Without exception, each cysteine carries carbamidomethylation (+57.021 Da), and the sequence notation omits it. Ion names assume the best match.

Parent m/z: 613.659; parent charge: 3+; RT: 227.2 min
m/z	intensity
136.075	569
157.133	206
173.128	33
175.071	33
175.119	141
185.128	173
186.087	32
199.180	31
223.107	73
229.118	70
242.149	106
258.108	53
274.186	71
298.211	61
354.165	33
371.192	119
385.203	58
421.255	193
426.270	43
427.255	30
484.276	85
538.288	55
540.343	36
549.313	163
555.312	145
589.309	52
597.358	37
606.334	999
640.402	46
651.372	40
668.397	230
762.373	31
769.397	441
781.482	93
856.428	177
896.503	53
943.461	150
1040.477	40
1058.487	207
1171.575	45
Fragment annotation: 136.075 Y immonium | 157.133 a2 | 175.071 int SS | 175.119 y1 | 185.128 b2 | 186.087 int GQ | 229.118 int ID | 242.149 int LQ | 258.108 int QE | 274.186 y2 | 298.211 b3 | 371.192 int LQE | 385.203 y6^2 | 421.255 y3 | 426.270 b4 | 484.276 int LLQE | 538.288 b5-NH3 | 549.313 y4 | 555.312 b5 | 589.309 y5-NH3 | 606.334 y5 | 640.402 a6 | 651.372 b6-NH3 | 668.397 b6 | 762.373 y13-H2O^2 | 769.397 y6 | 781.482 b7 | 856.428 y7 | 896.503 b8 | 943.461 y8 | 1040.477 y9-H2O | 1058.487 y9 | 1171.575 y10
Top candidate: ALLQELIDSSYGQFVR (confidence 99%)
Mods: none
Formula: C83H131N21O26
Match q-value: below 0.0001
Precursor neutral mass: 1837.955 Da
Order taken from the database: A1-L2

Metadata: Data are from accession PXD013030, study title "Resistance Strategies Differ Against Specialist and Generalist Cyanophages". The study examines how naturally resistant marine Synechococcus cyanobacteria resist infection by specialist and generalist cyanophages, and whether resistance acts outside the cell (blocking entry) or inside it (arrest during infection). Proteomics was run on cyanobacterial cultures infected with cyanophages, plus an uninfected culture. The sample: organism: Synechococcus; treatment: uninfected. Proteolytic enzyme: trypsin. The peptide ions were fragmented by HCD; the mass spectrometer was Q Exactive.